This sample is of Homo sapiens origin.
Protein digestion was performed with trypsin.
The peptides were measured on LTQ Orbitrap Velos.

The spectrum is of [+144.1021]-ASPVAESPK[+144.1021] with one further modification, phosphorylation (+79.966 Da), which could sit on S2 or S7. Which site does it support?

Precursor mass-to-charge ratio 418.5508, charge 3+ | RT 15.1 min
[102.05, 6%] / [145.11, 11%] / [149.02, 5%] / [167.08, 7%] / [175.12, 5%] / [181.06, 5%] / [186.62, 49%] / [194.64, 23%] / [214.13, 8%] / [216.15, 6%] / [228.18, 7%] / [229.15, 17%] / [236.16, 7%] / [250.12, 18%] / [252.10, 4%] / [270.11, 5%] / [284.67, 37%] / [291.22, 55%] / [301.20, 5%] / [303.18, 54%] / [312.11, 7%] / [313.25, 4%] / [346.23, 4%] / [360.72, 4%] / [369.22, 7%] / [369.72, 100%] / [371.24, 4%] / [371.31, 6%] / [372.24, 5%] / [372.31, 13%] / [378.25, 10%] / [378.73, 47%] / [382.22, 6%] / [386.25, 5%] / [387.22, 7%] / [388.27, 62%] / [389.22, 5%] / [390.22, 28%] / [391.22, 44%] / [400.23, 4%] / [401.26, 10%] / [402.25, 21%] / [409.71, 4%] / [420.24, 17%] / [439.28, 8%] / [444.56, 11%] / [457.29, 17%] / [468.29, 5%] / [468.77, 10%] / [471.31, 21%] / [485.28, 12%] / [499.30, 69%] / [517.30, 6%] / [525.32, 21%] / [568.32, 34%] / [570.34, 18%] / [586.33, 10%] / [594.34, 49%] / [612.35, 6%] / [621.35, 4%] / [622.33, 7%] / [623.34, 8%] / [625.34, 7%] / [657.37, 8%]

There is a fit between b2 at 303.18, b4 at 499.30 and b5 at 570.34 and S7, and none between b2 at 303.18, b4 at 499.30 and b5 at 570.34 and S2. So it is S7: [+144.1021]-ASPVAES[+79.9663]PK[+144.1021].

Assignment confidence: 99%
Ion assignments: y1 291.22 | y2 388.27 | y2 2+ 194.64 | b1 216.15 | b2 303.18 | b3 400.23 | b4 499.30 | b5 570.34 | y2-NH3 371.24 | y3-H3PO4 457.29 | y3-H3PO4 2+ 229.15 | y4-H3PO4 586.33 | y5-H3PO4 657.37 | b3-H2O 382.22 | a4 471.31 | imm. E 102.05 | tag ion 145.11